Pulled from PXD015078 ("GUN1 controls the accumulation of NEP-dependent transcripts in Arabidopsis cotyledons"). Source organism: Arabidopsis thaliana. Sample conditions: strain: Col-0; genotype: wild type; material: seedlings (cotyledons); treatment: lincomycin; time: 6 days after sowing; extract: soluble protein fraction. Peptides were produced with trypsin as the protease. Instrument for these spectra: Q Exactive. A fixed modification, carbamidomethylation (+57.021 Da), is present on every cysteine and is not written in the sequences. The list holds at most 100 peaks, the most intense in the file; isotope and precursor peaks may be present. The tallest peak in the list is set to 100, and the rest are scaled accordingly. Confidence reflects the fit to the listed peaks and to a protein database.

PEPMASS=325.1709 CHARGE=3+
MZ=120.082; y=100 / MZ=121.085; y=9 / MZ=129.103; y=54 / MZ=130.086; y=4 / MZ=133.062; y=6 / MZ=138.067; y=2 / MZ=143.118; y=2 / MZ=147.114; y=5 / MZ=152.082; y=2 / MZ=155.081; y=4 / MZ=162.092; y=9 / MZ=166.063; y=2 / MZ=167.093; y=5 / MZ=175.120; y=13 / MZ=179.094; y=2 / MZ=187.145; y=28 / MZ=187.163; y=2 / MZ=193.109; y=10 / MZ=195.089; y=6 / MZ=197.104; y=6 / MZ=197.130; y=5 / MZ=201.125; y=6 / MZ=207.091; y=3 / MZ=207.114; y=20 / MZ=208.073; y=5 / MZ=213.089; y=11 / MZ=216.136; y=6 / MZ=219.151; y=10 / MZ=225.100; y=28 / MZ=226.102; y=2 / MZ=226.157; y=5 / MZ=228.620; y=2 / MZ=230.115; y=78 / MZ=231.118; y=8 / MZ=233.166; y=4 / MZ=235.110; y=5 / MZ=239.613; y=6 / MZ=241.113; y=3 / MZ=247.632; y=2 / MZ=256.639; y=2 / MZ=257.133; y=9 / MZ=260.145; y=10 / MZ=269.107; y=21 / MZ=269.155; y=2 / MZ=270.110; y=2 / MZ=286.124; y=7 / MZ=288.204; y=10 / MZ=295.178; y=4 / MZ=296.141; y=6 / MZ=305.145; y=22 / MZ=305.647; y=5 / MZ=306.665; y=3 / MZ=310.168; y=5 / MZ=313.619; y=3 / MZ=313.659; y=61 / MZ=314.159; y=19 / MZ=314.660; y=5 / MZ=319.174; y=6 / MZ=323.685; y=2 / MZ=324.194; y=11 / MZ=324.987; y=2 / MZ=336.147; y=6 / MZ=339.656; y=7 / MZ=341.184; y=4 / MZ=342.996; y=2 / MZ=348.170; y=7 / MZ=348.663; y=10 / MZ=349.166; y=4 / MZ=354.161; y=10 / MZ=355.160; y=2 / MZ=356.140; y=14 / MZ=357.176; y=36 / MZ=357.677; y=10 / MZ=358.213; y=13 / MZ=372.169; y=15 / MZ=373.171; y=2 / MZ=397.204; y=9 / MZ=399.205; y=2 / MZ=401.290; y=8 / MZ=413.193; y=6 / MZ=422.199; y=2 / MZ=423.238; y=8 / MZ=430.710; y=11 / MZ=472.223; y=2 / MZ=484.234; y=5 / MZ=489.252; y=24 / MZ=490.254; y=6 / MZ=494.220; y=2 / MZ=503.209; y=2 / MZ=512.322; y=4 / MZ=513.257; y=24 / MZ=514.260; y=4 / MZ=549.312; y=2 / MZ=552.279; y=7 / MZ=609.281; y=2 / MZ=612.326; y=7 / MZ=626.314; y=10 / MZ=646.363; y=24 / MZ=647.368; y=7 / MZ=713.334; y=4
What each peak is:
- y1, 133.06
- y2, 230.12
- y3, 358.21
- y4, 489.25
- y5, 626.31
- y5^2+, 313.66
- y6^2+, 357.18
- y7^2+, 430.71
- y2-17, 213.09
- y3-17, 341.18
- y4-17, 472.22
- y5-17, 609.28
- y5-17^2+, 305.15
- y6-18^2+, 348.17
- y6-17^2+, 348.66
- y7-17^2+, 422.20
- a2, 233.17
- internal SH-28, 197.10
- internal SH-18, 207.09
- internal FS-28, 207.11
- internal SH, 225.10
- internal KP, 226.16
- internal FS, 235.11
- internal HM-28, 241.11
- internal MK, 260.15
- internal HM, 269.11
- internal FSH-18, 354.16
- internal SHM, 356.14
- internal FSH, 372.17
- internal HMK, 397.20
- internal SHMK, 484.23
- internal FSHM, 503.21
- Imm-F, 120.08
- Imm-F isotope, 121.09
- internal SH isotope, 226.10
- y2 isotope, 231.12
- internal HM isotope, 270.11
- y5-17^2+ isotope, 305.65
- y5^2+ isotope, 314.16
- y5^2+ 2nd isotope, 314.66
- y6-17^2+ isotope, 349.17
- y6^2+ isotope, 357.68
- internal FSH isotope, 373.17
- y4 isotope, 490.25
Top hit: IFSHMKPN, 99%
PTMs: none; Protein: Ketol-acid reductoisomerase, chloroplastic (At3g58610, Q05758); Position in protein: 206-213; Neutral mass: 972.491 Da; Specificity: one end was not made by the enzyme; Residues the ladder does not order: none